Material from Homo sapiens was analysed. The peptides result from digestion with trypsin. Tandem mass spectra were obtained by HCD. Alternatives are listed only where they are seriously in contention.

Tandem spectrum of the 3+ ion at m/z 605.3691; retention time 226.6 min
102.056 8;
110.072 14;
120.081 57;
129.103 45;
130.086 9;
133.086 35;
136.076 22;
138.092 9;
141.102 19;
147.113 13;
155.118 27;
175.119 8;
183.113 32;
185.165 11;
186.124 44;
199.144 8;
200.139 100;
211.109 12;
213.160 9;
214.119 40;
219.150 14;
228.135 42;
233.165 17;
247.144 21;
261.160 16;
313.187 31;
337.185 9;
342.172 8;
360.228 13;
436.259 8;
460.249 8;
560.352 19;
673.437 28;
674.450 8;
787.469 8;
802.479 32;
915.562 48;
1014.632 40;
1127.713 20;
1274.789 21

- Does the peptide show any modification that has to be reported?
  Negative.

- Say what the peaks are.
  y1 +K: 147.113
y5: 560.352
y6 +I: 673.437
y7 +E: 802.479
y8 +L: 915.562
y9 +V: 1014.632
y10 +I: 1127.713
y11 +F: 1274.789
b2 +NL: 228.135
y1-H2O: 129.103
y1-NH3: 130.086
b2-NH3: 211.109
a2: 200.139
int IV-CO: 185.165
int NV-CO: 186.124
int VV: 199.144
int IV: 213.160
int NV: 214.119
int VF-CO: 219.150
int FI-CO: 233.165
int VF: 247.144
int FI: 261.160
int NVV: 313.187
int VFI: 360.228
imm. E: 102.056
imm. F: 120.081

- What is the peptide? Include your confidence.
  NLNVVFIVLEIGRVTK (confidence 0.99)

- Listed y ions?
  y1, y5, y6, y7, y8, y9, y10 and y11.

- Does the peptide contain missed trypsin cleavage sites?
  Number missed: 1, directly after R13.

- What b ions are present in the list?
  b2.